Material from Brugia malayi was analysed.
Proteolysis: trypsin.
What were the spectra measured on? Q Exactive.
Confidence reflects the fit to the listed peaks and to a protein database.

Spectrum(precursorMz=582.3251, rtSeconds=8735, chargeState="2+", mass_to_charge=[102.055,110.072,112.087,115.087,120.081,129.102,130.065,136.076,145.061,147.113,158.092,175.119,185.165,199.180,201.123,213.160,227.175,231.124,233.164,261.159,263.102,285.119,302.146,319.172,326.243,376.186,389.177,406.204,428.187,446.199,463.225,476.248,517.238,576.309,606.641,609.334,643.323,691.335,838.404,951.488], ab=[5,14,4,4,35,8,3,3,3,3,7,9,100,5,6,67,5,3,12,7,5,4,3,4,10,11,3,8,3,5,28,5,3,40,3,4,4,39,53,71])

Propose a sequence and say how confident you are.
VILFDLGSGSR [very strong, 99%]

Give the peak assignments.
immonium R-17 112.087
immonium F 120.081
int(GS) 145.061
y1-17 158.092
y1 175.119
a2 185.165
int(IL-28) 199.180
b2 213.160
int(IL) 227.175
int(LF-28) 233.164
int(LF) 261.159
int(FD) 263.102
y3-17 302.146
y3 319.172
b3 326.243
int(LFD) 376.186
y4-17 389.177
y4 406.204
y5-17 446.199
y5 463.225
y9^2+ 476.248
y6 576.309
y7 691.335
y8 838.404
y9 951.488